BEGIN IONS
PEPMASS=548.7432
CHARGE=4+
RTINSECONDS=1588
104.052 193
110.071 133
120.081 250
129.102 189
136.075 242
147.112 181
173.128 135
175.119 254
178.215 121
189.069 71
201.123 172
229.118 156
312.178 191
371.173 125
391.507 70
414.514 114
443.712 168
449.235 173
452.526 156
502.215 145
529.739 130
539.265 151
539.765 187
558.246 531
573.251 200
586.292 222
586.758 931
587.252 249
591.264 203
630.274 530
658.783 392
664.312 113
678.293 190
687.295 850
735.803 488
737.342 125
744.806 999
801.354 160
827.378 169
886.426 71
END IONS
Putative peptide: MGMASLLDGGSGGGDYHHHHR
P(correct): 99%
Precursor mass error: +0.0 ppm
Share of listed intensity explained: 80%
Cleavages seen: 14 of 20
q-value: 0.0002
What each peak is: 104.052 imm(M), 110.071 imm(H), 136.075 imm(Y), 173.128 internal-SL-CO, 175.119 y1, 189.069 b2, 201.123 internal-SL, 229.118 internal-LD, 312.178 y2, 391.507 y10^3, 443.712 y6^2, 449.235 y3, 529.739 y8^2, 558.246 y9^2, 573.251 b6-H2O, 586.292 y4, 586.758 y10^2, 587.252 y10^2+i, 591.264 b6, 630.274 y11^2, 658.783 y12^2, 678.293 y13-H2O^2, 687.295 y13^2, 735.803 y14-H2O^2, 744.806 y14^2, 801.354 y15^2, 886.426 y6

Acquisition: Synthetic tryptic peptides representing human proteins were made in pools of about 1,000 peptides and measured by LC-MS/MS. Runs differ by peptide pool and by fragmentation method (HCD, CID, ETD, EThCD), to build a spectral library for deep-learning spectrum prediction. The sample: run type: standard; material: synthetic tryptic peptide pool. For these measurements the instrument was Orbitrap Fusion ETD and fragmentation was done by HCD. Sample: chemically synthesised peptides.